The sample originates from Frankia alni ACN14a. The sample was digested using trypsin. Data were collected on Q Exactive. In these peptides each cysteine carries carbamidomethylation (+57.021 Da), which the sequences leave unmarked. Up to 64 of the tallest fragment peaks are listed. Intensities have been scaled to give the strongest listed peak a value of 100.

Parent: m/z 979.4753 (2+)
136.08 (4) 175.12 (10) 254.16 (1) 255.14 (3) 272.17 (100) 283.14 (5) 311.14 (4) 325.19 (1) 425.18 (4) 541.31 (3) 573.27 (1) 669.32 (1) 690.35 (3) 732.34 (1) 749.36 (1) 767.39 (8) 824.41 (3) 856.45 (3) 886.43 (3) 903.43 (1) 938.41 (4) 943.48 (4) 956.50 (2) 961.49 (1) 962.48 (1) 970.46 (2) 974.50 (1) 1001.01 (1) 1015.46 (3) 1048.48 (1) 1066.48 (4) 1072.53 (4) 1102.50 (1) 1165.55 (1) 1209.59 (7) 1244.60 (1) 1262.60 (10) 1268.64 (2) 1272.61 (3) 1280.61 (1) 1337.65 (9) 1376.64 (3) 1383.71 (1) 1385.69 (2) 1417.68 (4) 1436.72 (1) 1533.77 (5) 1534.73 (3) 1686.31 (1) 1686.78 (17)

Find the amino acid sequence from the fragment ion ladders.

The precursor has m/z 979.4753 and charge 2+, which gives a neutral mass of 1956.936 Da.

y ladder as read from the C-terminus, with water plus a proton (19.018) as the base:
y1 175.12: +156.10 = R
y2 272.17: +97.05 = P
y(n) 573.27: +301.10 = a gap that fits D + W (order open)
y(n) 856.45: +283.18 = a stretch of undetermined residues
y(n) 943.48: +87.03 = S
y(n) 1072.53: +129.05 = E
y(n) 1209.59: +137.06 = H
y(n) 1280.61: +71.02 = A
y(n) 1337.65: +57.04 = G
y(n) 1436.72: +99.07 = V
y(n) 1533.77: +97.05 = P
Whole peptide (MH+) minus the last y ion: 424.17 = a stretch of undetermined residues

The b-ion series, read from the N-terminus, with a start of 1.007 (one proton):
b2 311.14: +310.13 = a gap that fits F + Y (order open)
b3 425.18: +114.04 = N
b(n) 749.36: +324.18 = a stretch of undetermined residues
b(n) 886.43: +137.07 = H
b(n) 1015.46: +129.03 = E
b(n) 1102.50: +87.04 = S
b(n) 1272.61: +170.11 = a gap that fits A + V, or G + L/I (order open)
b(n) 1385.69: +113.08 = L/I
b(n) 1686.78: +301.09 = a gap that fits D + W (order open)
Remaining mass between the last b ion and MH+ - H2O: 253.15 = a gap that fits P + R (order open)

These singly charged ions give only part of the sequence: (310.13 Da)NPVGAHES(170.11 Da)L(301.09 Da)PR. Read L as L or I.

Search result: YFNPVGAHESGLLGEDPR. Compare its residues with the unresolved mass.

310.13 Da is YF, whose residues add up to 310.132.
170.11 Da is GL, whose residues add up to 170.106.
301.09 Da is GED, whose residues add up to 301.091.
Its calculated mass is 1956.933 Da, and the precursor gives 1956.936.

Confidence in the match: 0.99
Peak identities: 272.17 -> y2+; 1686.78 -> b16+; 1262.60 -> y12-H2O+; 175.12 -> y1+; 1337.65 -> y13+; 767.39 -> y15++; 1209.59 -> y11+; 283.14 -> a2+; 1533.77 -> y15+; 136.08 -> imm(Y); 943.48 -> y9+; 311.14 -> b2+; 425.18 -> b3+; 1072.53 -> y10+; 255.14 -> y2-NH3+; 886.43 -> b8+; 824.41 -> y16++; 1015.46 -> b9+; 1272.61 -> b12+; 856.45 -> y8+; 970.46 -> precursor-H2O++; 1385.69 -> b13+; 573.27 -> y5+; 1280.61 -> y12+; 669.32 -> y13++; 749.36 -> b7+; 325.19 -> int(PVGA); 1244.60 -> a12+; 1436.72 -> y14+; 1102.50 -> b10+; 732.34 -> b7-NH3+